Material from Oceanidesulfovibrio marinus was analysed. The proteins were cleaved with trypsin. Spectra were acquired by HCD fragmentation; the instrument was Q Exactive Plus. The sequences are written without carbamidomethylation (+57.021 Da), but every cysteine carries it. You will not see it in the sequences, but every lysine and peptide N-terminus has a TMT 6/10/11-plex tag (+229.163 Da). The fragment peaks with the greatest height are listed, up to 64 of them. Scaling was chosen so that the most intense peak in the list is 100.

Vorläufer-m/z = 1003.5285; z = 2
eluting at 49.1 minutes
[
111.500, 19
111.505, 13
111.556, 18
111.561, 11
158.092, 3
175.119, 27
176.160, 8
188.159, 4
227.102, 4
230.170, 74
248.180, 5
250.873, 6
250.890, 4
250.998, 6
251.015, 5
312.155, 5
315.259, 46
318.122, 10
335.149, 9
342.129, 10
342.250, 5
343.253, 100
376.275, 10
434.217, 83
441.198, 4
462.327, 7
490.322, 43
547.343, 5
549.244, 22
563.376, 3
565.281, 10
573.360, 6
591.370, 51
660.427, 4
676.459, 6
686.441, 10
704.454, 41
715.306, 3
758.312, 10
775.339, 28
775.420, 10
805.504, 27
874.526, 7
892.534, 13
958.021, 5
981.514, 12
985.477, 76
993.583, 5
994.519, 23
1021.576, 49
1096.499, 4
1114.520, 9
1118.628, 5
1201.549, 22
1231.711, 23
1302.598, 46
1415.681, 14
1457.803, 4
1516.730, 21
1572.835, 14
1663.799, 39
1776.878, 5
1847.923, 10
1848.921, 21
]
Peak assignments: 175.12: y1, 335.15: y2, 434.22: y3, 549.24: y4, 775.34: y6, 985.48: y8, 1114.52: y9, 1201.55: y10, 1302.60: y11, 1415.68: y12, 1516.73: y13, 1663.80: y14, 343.25: b1, 490.32: b2, 591.37: b3, 704.45: b4, 805.50: b5, 892.53: b6, 1021.58: b7, 1118.63: b8, 1231.71: b9, 1457.80: b11, 1572.84: b12, 158.09: y1-NH3, 318.12: y2-NH3, 758.31: y6-NH3, 1096.50: y9-H2O, 573.36: b3-H2O, 686.44: b4-H2O, 874.53: b6-H2O, 315.26: a1, 462.33: a2, 563.38: a3, 676.46: a4, 993.58: a7, 994.52: prec-H2O²⁺, 227.10: internal EP, 342.13: internal PED, 441.20: internal PEDV, 230.17: whole tag
Putative peptide: IFTITSEPLPEDVCR (99%)
Calculated monoisotopic mass: 2005.0393 Da
Precursor error: +1.6 ppm
Share of listed intensity explained: 83%
Bond coverage: 13 of 14